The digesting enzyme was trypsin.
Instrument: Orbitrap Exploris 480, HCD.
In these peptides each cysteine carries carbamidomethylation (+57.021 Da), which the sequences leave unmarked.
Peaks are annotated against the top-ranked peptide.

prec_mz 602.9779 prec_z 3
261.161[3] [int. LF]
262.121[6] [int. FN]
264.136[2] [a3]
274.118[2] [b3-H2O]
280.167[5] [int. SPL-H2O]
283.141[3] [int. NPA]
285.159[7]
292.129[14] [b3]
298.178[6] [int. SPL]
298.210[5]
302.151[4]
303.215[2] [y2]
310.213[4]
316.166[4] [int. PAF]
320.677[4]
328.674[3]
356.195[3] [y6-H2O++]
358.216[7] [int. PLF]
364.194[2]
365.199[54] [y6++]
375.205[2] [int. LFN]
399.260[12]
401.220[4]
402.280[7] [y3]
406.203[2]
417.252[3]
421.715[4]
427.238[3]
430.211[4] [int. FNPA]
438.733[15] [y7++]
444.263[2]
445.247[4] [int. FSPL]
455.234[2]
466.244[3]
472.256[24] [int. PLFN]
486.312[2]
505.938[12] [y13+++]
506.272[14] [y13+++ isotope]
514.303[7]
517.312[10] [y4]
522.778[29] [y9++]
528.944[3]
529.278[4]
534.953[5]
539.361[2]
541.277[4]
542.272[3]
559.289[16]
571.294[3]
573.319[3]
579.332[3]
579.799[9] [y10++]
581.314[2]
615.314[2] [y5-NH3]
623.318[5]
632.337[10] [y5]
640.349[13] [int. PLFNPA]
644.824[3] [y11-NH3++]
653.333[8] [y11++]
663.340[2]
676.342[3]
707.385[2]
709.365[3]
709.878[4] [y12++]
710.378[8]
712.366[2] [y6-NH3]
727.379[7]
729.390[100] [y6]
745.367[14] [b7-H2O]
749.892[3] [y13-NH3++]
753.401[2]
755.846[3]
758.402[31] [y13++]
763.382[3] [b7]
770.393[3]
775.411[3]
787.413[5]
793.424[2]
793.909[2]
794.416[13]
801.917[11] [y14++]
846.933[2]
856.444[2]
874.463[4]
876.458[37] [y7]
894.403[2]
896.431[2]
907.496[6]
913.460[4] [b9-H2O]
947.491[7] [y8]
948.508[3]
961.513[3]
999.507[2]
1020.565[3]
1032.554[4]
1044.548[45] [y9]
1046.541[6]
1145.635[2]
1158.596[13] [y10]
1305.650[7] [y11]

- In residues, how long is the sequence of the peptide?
  Residue count: 16.

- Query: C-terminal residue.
  R (arginine).

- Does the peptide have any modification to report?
  No, there is none to report.

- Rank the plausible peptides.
  GFSPLFNPAFPDDVKR
Estimated confidence: very high
Looks chimeric with: LSEM[Oxidation]ALLASVVHTYQK, charge 3, m/z 602.65; its peaks: y5 (676.342) | y6 (775.411) | y8 (961.513) | y9 (1032.554) | y10 (1145.635)